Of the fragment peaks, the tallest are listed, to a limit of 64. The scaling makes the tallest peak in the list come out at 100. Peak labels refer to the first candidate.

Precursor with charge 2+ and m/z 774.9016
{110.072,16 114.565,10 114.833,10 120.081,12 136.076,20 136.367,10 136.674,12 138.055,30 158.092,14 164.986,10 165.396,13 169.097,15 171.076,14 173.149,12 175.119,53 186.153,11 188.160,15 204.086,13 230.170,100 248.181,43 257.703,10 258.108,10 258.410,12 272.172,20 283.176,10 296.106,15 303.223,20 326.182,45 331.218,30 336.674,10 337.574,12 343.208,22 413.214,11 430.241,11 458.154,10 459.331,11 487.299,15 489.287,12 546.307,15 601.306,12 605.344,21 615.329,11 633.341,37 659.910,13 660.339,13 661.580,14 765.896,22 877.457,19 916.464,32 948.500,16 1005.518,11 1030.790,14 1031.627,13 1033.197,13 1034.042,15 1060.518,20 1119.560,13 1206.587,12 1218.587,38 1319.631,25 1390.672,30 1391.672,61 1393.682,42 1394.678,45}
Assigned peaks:
- y1 +R, 175.119
- y3 +PA, 343.208
- y4 +S, 430.241
- y6 +GN, 601.306
- y7(2+) +A, 336.674
- y9 +PF, 916.464
- y11 +GS, 1060.518
- y13 +GT, 1218.587
- b1 +[+229.1629]-T, 331.218
- b3 +GT, 489.287
- b4 +G, 546.307
- b5 +S, 633.341
- b7 +PF, 877.457
- b8 +A, 948.500
- b9 +G, 1005.518
- b10 +N, 1119.560
- b11 +S, 1206.587
- y1-NH3, 158.092
- y3-NH3, 326.182
- y4-NH3, 413.214
- b5-H2O, 615.329
- a1, 303.223
- a5, 605.344
- parent-H2O(2+), 765.896
- imm. F, 120.081
- cleaved tag, 230.170
Sequence: [+229.1629]-TGTGSPFAGNSPAR (0.99)
Chemical formula: C63[13C]4H106N19[15N]O22 | Theoretical neutral mass: 1547.7895 Da | Backbone bonds with an ion: 10 of 13 | Neutral mass: 1547.789 Da | Stretches of unproven order: G2-T3, P6-F7, P12-A13

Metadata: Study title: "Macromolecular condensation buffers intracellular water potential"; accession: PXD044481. Organism(s): Mus musculus. Sample conditions: material: primary lung fibroblasts; tmt channels: control, hypoosmotic, hyperosmotic, low temperature, high temperature (duplicates) mixed in one run. The proteins had been digested by trypsin. For these measurements the instrument was Q Exactive and fragmentation was done by HCD.